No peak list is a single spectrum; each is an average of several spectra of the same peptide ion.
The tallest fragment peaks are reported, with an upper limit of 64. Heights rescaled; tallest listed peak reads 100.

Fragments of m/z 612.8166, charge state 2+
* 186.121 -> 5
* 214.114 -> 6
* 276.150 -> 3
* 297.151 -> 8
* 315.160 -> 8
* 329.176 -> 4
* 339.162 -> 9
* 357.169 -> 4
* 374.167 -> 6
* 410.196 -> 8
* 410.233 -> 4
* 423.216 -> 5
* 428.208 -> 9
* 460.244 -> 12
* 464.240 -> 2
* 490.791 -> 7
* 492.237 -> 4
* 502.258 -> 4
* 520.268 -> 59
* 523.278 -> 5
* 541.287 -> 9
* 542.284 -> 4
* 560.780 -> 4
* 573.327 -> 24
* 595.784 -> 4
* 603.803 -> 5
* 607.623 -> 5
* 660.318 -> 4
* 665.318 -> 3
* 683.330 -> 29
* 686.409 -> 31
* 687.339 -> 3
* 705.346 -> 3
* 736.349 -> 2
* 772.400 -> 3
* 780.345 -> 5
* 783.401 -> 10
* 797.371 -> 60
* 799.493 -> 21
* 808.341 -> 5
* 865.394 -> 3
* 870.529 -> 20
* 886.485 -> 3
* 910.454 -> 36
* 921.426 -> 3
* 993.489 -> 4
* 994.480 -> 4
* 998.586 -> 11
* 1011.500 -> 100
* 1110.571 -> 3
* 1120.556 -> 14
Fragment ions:
  276.150 y2 +EK
  423.216 y3 +F
  520.268 y4 +P
  683.330 y5 +Y
  797.371 y6 +N
  910.454 y7 +I
  1011.500 y8 +T
  1110.571 y9 +V
  214.114 b2 +NV
  315.160 b3 +T
  542.284 b5 +IN
  705.346 b6 +Y
  502.258 y4-H2O
  665.318 y5-H2O
  780.345 y6-NH3
  993.489 y8-H2O
  994.480 y8-NH3
  297.151 b3-H2O
  410.233 b4-H2O
  687.339 b6-H2O
  186.121 a2
  603.803 prec-H2O++
  329.176 internal TIN
  374.167 internal PFE
  492.237 internal TINY
Shortlist:
1. NVTINYPFEK: 0.99
Modified residues: none; Elemental formula: C57H85N13O17; Calculated monoisotopic mass: 1223.6186 Da; Share of listed intensity explained: 62%; Backbone bonds with an ion: 8 of 9

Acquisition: In terms of species, the sample is from Zea mays. Fragmentation method: CID.